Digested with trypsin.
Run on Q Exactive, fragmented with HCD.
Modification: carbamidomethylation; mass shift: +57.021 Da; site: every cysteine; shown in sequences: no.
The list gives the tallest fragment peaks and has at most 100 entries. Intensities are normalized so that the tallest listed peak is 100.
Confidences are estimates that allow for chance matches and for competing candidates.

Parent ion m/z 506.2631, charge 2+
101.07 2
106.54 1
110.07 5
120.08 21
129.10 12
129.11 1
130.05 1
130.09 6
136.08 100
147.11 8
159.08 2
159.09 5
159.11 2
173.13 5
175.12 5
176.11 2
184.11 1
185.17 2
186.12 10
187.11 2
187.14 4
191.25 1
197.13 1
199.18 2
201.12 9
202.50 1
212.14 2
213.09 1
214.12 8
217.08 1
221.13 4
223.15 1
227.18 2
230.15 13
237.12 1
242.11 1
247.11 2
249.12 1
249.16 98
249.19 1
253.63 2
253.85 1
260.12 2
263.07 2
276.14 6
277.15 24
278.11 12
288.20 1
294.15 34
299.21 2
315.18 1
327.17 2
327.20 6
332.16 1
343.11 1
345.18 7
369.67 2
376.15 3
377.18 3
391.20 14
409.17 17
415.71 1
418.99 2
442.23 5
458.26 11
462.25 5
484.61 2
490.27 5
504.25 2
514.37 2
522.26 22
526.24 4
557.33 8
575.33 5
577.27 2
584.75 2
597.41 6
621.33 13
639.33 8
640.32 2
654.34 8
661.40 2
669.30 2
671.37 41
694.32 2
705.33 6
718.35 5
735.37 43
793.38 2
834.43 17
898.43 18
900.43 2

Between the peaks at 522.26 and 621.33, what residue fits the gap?
The step is 99.07; valine (V) has residue mass 99.07 and matches it.

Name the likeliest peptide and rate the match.
1. IYNVLDM(ox)K: 0.99

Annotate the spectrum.
y1+ +K (147.11); y2+ +M(ox) (294.15); y3+ +D (409.17); y4+ +L (522.26); y5+ +V (621.33); y6+ +N (735.37); y7+ +Y (898.43); b2+ +IY (277.15); b3+ +N (391.20); b4+ +V (490.27); y1-H2O+ (129.10); y1-NH3+ (130.09); y2-CH4SO+ (230.15); y2-H2O+ (276.14); y3-CH4SO+ (345.18); y4-CH4SO+ (458.26); y4-H2O+ (504.25); y5-CH4SO+ (557.33); y6-CH4SO+ (671.37); y6-NH3+ (718.35); y7-CH4SO+ (834.43); a2+ (249.16); int NV-CO (186.12); int NV (214.12); int DM(ox) (263.07); int YN (278.11); int NVL (327.20); int LDM(ox) (376.15); int YNV (377.18); int NVLD (442.23); imm(Y) (136.08)

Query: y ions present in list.
y1, y2, y3, y4, y5, y6 and y7.

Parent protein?
Complement C4-B preproprotein (C4B, H9YW54), residues 1383 to 1390; the same sequence is also encoded elsewhere (other genes: 3).

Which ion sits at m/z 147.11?
The ion at m/z 147.11 is y1+, corresponding to the last residue (K), charge 1+.

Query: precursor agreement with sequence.
Error +1.0 ppm vs. calculated m/z 506.2626.